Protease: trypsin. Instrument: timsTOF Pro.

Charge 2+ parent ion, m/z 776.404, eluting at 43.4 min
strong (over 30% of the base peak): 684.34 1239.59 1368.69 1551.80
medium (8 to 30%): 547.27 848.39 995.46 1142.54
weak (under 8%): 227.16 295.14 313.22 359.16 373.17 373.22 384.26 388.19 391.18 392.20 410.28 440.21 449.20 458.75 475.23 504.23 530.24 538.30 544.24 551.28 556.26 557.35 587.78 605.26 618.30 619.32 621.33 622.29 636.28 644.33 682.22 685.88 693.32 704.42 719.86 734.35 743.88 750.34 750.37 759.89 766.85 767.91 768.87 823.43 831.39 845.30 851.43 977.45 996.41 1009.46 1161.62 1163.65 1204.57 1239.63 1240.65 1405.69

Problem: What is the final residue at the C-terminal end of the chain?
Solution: That is lysine (K).

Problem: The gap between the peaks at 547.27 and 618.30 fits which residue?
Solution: The difference is 71.03, which corresponds to alanine (A), residue mass 71.04.

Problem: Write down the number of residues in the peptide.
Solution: Number of residues: 14.

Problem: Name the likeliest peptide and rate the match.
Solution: IAKPFFTEAGVEDK [firm, 99%]

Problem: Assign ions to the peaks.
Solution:
b3	313.22
int TEAG	359.16
y3-H2O	373.17
int KPF	373.22
y3	391.18
int PFF	392.20
b4	410.28
int FTEA	449.20
b8-H2O++	458.75
y5-NH3	530.24
y5	547.27
b5	557.35
y6	618.30
int PFFTE	622.29
y12++	684.34
int PFFTEA	693.32
b6	704.42
y13++	719.86
y8	848.39
y9-H2O	977.45
y9	995.46
y10	1142.54
b11	1161.62
y11	1239.59
b13	1405.69
precursor	1551.80

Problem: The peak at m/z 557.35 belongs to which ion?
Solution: The peak at m/z 557.35 is the ion b5, which here means the first 5 residues (IAKPF), charge 1+.

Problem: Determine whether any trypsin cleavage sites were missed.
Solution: None were missed.